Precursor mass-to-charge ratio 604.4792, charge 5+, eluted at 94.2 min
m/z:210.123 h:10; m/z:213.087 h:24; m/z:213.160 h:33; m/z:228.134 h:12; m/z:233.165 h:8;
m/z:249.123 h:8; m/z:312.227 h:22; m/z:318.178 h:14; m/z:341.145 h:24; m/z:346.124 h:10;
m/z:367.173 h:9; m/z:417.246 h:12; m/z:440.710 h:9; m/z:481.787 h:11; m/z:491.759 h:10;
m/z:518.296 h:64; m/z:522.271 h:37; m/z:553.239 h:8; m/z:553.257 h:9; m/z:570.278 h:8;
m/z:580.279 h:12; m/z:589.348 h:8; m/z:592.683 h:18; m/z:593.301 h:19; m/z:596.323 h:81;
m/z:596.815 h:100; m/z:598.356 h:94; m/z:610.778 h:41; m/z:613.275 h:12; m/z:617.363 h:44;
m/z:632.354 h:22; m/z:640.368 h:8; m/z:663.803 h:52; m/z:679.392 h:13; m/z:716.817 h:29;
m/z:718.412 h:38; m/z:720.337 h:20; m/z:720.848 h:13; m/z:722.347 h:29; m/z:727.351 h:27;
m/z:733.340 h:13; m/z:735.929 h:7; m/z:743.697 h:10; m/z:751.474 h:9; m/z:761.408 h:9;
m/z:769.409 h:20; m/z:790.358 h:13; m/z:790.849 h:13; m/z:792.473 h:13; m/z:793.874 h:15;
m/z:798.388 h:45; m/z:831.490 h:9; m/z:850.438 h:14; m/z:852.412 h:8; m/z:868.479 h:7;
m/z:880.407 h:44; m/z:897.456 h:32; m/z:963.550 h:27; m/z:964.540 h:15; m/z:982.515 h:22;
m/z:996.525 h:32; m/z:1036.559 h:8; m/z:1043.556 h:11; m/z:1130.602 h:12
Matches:
1. FREHYFPQDPDFITDEMKEAPSYR, probability 0.99
Molecular formula: C137H192N34O42S
Precursor mass error: -1.9 ppm
Intensity explained: 29%
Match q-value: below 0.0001
Protein match: Uncharacterized protein (NEMVEDRAFT_v1g60452, A7T4G1)
Species: Nematostella vectensis
Observed mass: 3017.360 Da
Stretches of unproven order: F1-H4, P7-Q8, P10-D11, D15-M17, P21-R24
Assignments: 341.145 is internal-PQD, 346.124 is internal-TDE, 367.173 is b5++, 440.710 is b6++, 522.271 is y4, 553.257 is b8++, 570.278 is b4, 593.301 is y5, 610.778 is b9++, 613.275 is y10++, 663.803 is y11++, 716.817 is b11++, 720.337 is y12++, 722.347 is y6, 733.340 is b5, 790.358 is b12++, 793.874 is y13++, 850.438 is y7, 852.412 is a6, 880.407 is b6
Probable second peptide in the scan: QVIIKVSPDLTVTVNGK [z=3] - 228.134 is b2, 318.178 is y3, 417.246 is y4, 518.296 is y5, 617.363 is y6, 718.412 is y7, 831.490 is y8, 1130.602 is y11

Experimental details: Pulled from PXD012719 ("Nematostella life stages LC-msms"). Source species: Nematostella vectensis. Enzyme used for proteolysis: trypsin. Spectra from Q Exactive, fragmentation method HCD.